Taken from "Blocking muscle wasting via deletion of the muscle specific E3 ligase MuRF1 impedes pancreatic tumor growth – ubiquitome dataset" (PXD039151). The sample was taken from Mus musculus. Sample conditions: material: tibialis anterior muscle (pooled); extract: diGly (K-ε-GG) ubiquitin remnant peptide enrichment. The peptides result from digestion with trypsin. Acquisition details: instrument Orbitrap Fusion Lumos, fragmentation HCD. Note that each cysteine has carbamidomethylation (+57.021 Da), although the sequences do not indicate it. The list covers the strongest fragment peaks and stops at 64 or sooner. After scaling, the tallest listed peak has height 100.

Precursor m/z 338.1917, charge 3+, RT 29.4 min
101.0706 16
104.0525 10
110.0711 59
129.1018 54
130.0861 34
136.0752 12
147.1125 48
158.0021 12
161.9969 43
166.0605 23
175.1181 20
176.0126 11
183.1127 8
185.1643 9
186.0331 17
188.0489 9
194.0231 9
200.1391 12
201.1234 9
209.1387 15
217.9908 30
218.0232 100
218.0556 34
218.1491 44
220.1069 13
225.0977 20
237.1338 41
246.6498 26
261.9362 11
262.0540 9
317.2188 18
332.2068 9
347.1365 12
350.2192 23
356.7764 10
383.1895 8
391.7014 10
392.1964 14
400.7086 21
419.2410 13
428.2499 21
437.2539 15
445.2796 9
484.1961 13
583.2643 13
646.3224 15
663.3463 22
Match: LVHSMQVAK
ID confidence: 99%
Competing matches: nothing close
Chemical formula: C44H77N13O12S
Monoisotopic mass: 1011.5535 Da
Precursor mass error: -0.3 ppm
Intensity explained: 59%
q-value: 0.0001
Protein: Nebulin (Neb, A0A571BF58)
Position in protein: 2082-2090
Protein's organism: Mus musculus
Residues the ladder does not order: L1-V2
Explained peaks:
* 101.0706 = imm(Q)
* 104.0525 = imm(M)
* 110.0711 = imm(H)
* 129.1018 = y1-H2O+
* 130.0861 = y1-NH3+
* 147.1125 = y1+
* 185.1643 = a2+
* 200.1391 = y2-H2O+
* 201.1234 = y2-NH3+
* 209.1387 = int. VH-CO
* 218.1491 = y2+
* 225.0977 = int. HS
* 237.1338 = int. VH
* 317.2188 = y3+
* 332.2068 = b3-H2O+
* 347.1365 = int. SMQ
* 350.2192 = b3+
* 391.7014 = y7-H2O++
* 392.1964 = y7-NH3++
* 400.7086 = y7++
* 419.2410 = b4-H2O+
* 428.2499 = y4-NH3+
* 437.2539 = b4+
* 445.2796 = y4+
* 484.1961 = int. HSMQ
* 646.3224 = y6-NH3+
* 663.3463 = y6+